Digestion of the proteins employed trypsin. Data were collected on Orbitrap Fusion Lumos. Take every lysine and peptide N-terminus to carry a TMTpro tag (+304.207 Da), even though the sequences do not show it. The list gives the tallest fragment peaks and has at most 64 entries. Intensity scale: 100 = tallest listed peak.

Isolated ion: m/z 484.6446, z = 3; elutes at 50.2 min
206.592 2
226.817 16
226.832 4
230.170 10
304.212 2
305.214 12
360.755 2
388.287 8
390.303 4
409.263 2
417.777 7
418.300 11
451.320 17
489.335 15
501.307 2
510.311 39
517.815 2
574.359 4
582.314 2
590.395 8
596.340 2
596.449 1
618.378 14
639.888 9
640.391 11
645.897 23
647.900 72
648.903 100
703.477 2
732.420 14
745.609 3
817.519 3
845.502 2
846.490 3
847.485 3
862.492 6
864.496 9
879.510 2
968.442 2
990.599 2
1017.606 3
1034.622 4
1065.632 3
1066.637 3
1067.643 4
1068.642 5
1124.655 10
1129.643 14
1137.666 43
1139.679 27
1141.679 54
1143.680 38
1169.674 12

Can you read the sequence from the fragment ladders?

The precursor, m/z 484.6446 with charge state 3+, has neutral mass 1450.912 Da.

The b-ion series, read from the N-terminus, with a start of 1.007 (one proton):
b1 418.300: +417.293 = L/I with the terminal +304.21
b2 489.335: +71.035 = A
b3 618.378: +129.043 = E
b4 732.420: +114.042 = N
b5 845.502: +113.082 = L/I
From the last b ion to the whole peptide (MH+, less water): 588.41 = a gap that could be K(+304.21) + R

What the steps support is LAENL<588.41>; they leave the rest open. Mass does not tell L from I, so L stands for either.

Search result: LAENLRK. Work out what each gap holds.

588.41 Da is RK[TMTpro], whose residues add up to 588.403.
The whole peptide comes to 1450.912 Da, against 1450.912 measured.

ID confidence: confident
Annotation: {"451.320": "y1", "489.335": "b2", "732.420": "b4", "618.378": "b3", "305.214": "tag ion", "418.300": "b1", "417.777": "y4(2+)", "1034.622": "y6", "390.303": "a1", "817.519": "y4-17", "1017.606": "y6-17", "517.815": "y6(2+)", "845.502": "b5", "409.263": "y4-17(2+)", "304.212": "y2(2+)", "360.755": "y3(2+)", "703.477": "y3-17", "501.307": "b6(2+)"}